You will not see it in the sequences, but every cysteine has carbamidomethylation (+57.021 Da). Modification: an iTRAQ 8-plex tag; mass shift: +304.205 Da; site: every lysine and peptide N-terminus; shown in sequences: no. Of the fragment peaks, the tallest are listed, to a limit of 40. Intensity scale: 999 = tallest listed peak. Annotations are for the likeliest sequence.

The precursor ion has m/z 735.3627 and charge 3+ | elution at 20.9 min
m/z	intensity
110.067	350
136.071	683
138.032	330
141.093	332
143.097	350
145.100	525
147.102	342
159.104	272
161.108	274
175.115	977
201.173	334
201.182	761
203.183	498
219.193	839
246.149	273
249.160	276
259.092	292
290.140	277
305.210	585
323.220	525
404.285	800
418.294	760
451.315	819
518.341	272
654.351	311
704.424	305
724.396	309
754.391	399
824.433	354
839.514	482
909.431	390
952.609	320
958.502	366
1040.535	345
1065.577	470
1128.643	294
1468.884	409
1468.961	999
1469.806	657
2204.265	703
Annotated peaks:
290.140	y(2) +DR
404.285	b(1) +V
Assignment: VNWEDSETTNASYIDR, 60%
Precursor neutral mass: 2203.066 Da

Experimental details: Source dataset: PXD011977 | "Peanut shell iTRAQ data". This one is from Arachis hypogaea. Proteins were cut into peptides with trypsin. Measured on TripleTOF 5600.